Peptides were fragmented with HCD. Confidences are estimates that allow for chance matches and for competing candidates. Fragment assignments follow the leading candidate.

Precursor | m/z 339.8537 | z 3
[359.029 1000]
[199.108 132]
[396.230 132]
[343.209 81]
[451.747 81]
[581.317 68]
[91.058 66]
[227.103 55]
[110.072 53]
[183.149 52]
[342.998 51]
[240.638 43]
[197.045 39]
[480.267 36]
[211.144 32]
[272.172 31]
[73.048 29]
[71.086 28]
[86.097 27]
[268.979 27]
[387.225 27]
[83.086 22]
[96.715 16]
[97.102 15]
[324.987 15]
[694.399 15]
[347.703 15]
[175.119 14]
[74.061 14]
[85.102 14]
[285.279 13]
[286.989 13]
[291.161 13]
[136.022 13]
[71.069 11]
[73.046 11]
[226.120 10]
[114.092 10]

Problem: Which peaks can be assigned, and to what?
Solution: y1 = 175.12, y2 = 272.17, y3 = 343.21, y4 = 480.27, y4^2+ = 240.64, y5 = 581.32, y5^2+ = 291.16, y6 = 694.40, y6^2+ = 347.70, y7^2+ = 396.23, b2 = 227.10, y7-H2O^2+ = 387.23, y8-H2O^2+ = 451.75, a2 = 199.11, imm T = 74.06, imm L/I = 86.10, imm H = 110.07

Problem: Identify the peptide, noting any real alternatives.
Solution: PEPLTHAPR (prob. 0.99)

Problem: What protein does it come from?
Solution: Zinc finger protein-like 1 (ZFPL1, O95159), residues 204 to 212.

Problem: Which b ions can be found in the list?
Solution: b2.